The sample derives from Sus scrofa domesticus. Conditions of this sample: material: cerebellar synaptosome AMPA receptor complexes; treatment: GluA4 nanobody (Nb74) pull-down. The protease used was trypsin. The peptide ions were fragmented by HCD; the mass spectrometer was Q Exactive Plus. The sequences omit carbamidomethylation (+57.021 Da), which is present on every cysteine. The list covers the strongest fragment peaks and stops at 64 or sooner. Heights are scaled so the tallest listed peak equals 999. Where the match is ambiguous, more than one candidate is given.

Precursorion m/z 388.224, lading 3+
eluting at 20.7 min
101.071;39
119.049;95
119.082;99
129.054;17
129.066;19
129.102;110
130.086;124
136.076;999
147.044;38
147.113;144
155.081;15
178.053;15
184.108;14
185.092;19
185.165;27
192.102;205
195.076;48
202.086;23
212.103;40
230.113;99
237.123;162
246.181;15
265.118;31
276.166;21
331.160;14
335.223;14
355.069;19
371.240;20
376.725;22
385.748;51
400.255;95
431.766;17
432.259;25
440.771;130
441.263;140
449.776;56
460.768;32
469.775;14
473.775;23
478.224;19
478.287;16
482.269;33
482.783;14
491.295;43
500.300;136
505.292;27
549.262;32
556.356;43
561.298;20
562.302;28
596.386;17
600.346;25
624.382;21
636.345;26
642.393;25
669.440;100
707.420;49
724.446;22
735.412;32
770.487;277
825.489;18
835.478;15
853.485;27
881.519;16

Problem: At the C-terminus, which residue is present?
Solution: It is lysine (K).

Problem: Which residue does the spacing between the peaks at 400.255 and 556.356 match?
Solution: The match is arginine (R): gap 156.101, residue mass 156.101.

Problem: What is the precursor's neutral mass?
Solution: 1161.650 Da, where the mass equals 3 times (m/z − 1.00728).

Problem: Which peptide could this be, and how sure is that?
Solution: YTQTLRPGVK (very strong)

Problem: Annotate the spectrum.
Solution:
m/z 101.071: imm Q
m/z 129.102: y1-18
m/z 130.086: y1-17
m/z 136.076: imm Y
m/z 147.113: y1
m/z 155.081: PG internal
m/z 212.103: TQ-18 internal
m/z 230.113: TQ internal
m/z 237.123: a2
m/z 246.181: y2
m/z 265.118: b2
m/z 331.160: TQT internal
m/z 335.223: y6^2
m/z 371.240: TLR internal
m/z 385.748: y7^2
m/z 400.255: y4
m/z 440.771: y8-18^2
m/z 441.263: y8-17^2
m/z 449.776: y8^2
m/z 491.295: y9-18^2
m/z 500.300: y9^2
m/z 556.356: y5
m/z 669.440: y6
m/z 770.487: y7
m/z 881.519: y8-17

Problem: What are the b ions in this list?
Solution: b2.

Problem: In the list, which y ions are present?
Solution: y1, y2, y4, y5, y6, y7, y8 and y9.